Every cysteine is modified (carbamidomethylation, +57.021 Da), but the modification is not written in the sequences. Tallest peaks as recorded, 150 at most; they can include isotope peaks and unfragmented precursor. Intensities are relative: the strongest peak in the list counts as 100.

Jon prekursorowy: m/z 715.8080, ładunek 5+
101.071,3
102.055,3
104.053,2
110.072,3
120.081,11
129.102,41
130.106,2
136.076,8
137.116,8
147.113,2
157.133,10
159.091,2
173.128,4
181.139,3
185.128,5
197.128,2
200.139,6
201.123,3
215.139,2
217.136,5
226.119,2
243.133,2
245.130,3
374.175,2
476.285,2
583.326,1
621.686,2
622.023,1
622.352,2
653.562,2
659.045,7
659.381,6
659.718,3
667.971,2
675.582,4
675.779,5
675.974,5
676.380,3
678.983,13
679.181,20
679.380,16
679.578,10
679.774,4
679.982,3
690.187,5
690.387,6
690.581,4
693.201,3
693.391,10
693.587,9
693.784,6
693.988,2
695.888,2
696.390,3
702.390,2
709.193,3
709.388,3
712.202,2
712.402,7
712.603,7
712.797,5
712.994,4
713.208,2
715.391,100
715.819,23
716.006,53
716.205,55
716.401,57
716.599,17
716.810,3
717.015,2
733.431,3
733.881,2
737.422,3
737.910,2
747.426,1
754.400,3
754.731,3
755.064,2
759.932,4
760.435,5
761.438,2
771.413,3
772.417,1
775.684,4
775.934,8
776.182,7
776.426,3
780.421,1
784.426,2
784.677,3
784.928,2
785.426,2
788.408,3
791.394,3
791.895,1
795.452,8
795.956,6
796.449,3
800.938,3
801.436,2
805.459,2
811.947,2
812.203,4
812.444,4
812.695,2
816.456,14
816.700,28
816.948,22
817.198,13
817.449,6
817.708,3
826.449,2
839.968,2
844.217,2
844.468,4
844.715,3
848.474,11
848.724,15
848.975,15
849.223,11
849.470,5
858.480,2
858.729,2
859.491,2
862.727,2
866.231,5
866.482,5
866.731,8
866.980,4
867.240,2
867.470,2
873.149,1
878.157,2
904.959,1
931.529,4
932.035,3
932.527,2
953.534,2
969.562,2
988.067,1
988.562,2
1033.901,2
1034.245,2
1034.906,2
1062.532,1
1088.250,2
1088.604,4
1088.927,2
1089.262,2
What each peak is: 101.071 immonium Q, 102.055 immonium E, 120.081 immonium F, 129.102 y1-H2O, 130.106 y1-H2O isotope, 136.076 immonium Y, 147.113 y1, 157.133 a2, 185.128 b2, 200.139 y2-H2O, 201.123 y2-NH3, 476.285 b4, 622.352 y11++, 659.045 y18+++, 659.381 y18+++ isotope, 659.718 y18+++ 2nd isotope, 678.983 y29^5, 679.181 y29^5 isotope, 679.380 y29^5 2nd isotope, 679.578 y29^5 3rd isotope, 695.888 y12++, 696.390 y12++ isotope, 712.202 parent-H2O^5, 712.402 parent-NH3^5, 712.603 parent-NH3^5 isotope, 759.932 y13++, 760.435 y13++ isotope, 795.452 y14++, 795.956 y14++ isotope, 800.938 b13++, 801.436 b13++ isotope, 848.474 b14-H2O++, 848.975 b14-NH3++, 849.470 b14-NH3++ isotope, 859.491 y15++, 931.529 y17++, 932.035 y17++ isotope, 988.067 y18++, 988.562 y18++ isotope, 1033.901 y27+++, 1088.250 y28+++
What it could be:
1) LAKYNQLLRIEEELGSKAKFAGRNFRNPLAK | 90%
Mods: none
Calculated mass: 3573.9896 Da
Mass error: +3.9 ppm
Explained intensity: 27%
Species: Homo sapiens
Observed mass: 3574.004 Da

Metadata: Origin (species): Homo sapiens. The sample: strain: MCF-7; material: cell lysate; method: SILAC, Q Exactive; silac pair: MCF-7 vs MCF-7 control. The peptides result from digestion with trypsin. The spectra were recorded with HCD fragmentation.